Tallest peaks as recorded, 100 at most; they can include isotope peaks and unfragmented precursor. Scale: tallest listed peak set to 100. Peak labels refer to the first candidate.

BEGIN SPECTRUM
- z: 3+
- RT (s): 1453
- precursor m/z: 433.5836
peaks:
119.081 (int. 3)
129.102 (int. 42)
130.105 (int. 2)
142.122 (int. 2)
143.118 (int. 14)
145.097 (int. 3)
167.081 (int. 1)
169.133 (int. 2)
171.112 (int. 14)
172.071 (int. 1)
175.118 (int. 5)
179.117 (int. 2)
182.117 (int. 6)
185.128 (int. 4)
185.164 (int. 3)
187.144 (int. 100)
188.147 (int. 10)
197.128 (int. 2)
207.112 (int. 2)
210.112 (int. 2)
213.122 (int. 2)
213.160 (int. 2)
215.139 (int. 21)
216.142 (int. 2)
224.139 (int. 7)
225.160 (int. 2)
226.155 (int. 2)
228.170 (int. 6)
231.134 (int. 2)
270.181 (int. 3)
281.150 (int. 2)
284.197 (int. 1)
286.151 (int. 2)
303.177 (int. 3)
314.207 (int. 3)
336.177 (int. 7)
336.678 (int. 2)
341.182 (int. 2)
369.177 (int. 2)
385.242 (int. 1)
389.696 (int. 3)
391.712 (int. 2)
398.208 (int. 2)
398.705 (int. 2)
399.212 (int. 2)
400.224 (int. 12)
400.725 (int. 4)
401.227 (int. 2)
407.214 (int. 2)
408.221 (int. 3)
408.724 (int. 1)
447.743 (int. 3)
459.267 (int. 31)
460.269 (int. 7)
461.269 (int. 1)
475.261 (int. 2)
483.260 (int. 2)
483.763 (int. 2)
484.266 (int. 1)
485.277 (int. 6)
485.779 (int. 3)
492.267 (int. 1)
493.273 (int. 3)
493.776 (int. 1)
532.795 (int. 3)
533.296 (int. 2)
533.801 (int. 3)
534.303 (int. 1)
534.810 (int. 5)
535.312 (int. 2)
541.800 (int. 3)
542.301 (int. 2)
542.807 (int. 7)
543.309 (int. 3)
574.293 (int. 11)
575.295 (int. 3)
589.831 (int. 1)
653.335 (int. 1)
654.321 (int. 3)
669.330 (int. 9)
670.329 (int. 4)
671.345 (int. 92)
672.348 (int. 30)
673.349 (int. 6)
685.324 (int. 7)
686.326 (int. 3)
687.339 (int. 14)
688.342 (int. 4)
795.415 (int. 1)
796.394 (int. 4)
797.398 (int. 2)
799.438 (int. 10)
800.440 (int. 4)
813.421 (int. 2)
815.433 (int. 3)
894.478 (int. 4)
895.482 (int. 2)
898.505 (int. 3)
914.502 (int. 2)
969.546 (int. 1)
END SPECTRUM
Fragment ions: no ion series assigned
Top hit: unidentified
Precursor neutral mass: 1297.729 Da

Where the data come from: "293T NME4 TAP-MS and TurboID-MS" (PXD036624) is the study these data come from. The sample derives from Homo sapiens. Conditions of this sample: strain: HEK293T; material: cells; treatment: bait: NME4. Proteins were cut into peptides with trypsin. Recorded with HCD fragmentation (instrument: Q Exactive HF).